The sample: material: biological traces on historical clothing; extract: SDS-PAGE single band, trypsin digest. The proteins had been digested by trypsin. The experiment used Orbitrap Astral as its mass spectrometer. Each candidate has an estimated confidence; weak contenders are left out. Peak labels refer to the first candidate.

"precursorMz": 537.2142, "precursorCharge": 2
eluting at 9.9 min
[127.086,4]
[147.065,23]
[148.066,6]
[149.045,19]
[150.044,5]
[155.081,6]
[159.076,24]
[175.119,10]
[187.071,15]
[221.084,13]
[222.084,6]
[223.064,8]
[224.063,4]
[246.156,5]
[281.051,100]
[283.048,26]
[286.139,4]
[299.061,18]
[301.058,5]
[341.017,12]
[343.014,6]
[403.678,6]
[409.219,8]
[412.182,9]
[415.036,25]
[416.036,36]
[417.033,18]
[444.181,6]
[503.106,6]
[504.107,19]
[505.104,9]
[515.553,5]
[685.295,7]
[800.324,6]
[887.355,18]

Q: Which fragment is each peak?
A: 175.119: y1, 246.156: y2, 409.219: y3, 685.295: y5, 800.324: y6, 887.355: y7, 444.181: y7^2, 187.071: b2, 412.182: y7-64^2, 159.076: a2

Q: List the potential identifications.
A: DASDM[+15.9949]EYAR (confident)